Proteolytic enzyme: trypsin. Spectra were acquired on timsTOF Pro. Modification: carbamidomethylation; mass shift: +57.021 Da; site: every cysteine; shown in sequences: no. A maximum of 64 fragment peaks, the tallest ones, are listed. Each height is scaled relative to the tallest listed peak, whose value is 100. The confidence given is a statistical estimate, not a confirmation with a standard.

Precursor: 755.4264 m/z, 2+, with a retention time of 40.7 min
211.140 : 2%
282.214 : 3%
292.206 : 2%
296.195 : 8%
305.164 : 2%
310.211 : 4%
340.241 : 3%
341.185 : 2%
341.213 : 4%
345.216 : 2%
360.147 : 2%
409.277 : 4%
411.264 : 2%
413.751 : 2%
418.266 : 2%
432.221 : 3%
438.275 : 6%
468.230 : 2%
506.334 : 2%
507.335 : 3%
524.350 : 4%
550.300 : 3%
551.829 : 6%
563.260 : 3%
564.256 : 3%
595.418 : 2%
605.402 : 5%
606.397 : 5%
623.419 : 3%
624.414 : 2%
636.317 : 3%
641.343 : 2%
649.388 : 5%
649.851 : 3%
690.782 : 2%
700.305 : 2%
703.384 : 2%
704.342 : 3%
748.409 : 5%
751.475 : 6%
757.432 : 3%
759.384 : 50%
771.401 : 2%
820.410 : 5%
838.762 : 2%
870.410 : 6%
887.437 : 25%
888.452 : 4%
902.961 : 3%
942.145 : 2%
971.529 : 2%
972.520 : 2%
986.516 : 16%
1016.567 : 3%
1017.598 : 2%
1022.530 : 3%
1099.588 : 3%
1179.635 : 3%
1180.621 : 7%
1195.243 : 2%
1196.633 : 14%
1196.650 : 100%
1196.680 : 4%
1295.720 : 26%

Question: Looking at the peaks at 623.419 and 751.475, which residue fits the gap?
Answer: The distance between the peaks is 128.056, which fits the residue mass of glutamine (Q), 128.059.

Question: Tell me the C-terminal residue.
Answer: The residue is arginine (R).

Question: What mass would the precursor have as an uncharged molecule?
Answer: The value is 1508.838 Da, the product of (m/z − 1.00728) and 2.

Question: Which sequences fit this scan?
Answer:
1. ITVPLVQPVMAADR, probability 99%

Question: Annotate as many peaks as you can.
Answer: b3-H2O = 296.195, VPL internal = 310.211, b4 = 411.264, y4 = 432.221, PLVQ internal = 438.275, b5-H2O = 506.334, b5 = 524.350, y10^2 = 550.300, y5 = 563.260, a6 = 595.418, b6-H2O = 605.402, b6 = 623.419, b7 = 751.475, y7 = 759.384, y8-NH3 = 870.410, y8 = 887.437, y9 = 986.516, y10 = 1099.588, y11-NH3 = 1179.635, y11 = 1196.650, y12 = 1295.720

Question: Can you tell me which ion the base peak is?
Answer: m/z 1196.650 = y11; the last 11 residues (PLVQPVMAADR), charge 1+.

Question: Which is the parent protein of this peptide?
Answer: Polysaccharide secretin protein hfsD (hfsD, A0A0H3C9A5), residues 86 to 99.

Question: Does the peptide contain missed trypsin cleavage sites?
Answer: None were missed.

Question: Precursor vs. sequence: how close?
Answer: The calculated m/z is 755.4265, so the error is -0.2 ppm.